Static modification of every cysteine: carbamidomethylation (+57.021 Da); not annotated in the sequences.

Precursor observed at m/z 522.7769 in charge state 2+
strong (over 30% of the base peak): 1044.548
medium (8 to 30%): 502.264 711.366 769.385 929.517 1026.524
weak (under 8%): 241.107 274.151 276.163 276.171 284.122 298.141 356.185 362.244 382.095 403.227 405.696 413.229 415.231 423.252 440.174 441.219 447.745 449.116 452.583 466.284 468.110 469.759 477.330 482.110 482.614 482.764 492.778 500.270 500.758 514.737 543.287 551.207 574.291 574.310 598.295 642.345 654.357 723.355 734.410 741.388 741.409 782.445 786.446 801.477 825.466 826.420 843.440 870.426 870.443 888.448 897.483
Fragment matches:
ion	m/z
y2	276.163
b3-H2O	298.141
y7-NH3++	413.229
y4	502.264
b5	543.287
a7	741.388
b7	769.385
y7-NH3	825.466
b8	870.426
y8	929.517
precursor	1044.548
Candidate peptides:
- DSLARPETR, probability 95%
Mods: none
Elemental formula: C42H73N15O16
Calculated mass: 1043.5360 Da
Precursor error: +3.1 ppm
Share of listed intensity explained: 60%
Cleavages seen: 4 of 8
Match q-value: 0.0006
Protein: Parvulin-like PPIase (CCNA_01971, A0A0H3C975)
Taxon: Caulobacter vibrioides
Residues whose order the peaks leave open: S2-R5, P6-E7

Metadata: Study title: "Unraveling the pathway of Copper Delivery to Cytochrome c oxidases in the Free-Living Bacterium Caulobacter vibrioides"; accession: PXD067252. Biological source: Caulobacter vibrioides NA1000. Conditions of this sample: strain: NA1000; material: whole cells. Enzyme: trypsin. The instrument used was timsTOF Pro.